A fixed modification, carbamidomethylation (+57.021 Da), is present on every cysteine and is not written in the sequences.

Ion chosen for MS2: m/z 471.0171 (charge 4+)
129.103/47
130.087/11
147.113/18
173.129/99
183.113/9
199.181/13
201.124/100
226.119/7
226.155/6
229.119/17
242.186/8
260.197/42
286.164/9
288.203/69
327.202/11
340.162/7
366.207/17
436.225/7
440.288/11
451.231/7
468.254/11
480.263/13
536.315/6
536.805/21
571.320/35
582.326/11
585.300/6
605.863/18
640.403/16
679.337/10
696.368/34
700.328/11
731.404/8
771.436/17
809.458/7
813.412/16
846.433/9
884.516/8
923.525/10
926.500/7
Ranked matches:
1. DLKPQNLLIN[+0.9840]ERGELK (99%)
Modified residues: deamidation on N10; Formula: C82H141N23O27; Precursor mass error: +1.4 ppm; Residues whose order the peaks leave open: D1-L2, K3-Q5, E11-E14
Explained peaks:
147.11,y1
260.20,y2
731.40,y6
366.21,y6++
846.43,y7
480.26,y8++
536.81,y9++
229.12,b2
582.33,b5
696.37,b6
809.46,b7
129.10,y1-H2O
130.09,y1-NH3
242.19,y2-H2O
679.34,b6-NH3
201.12,a2
226.12,PQ internal
226.16,KP internal
340.16,PQN internal
468.25,KPQN internal

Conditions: The sample was sourced from Homo sapiens. The protein sample was treated with trypsin for digestion. The data were collected using HCD fragmentation.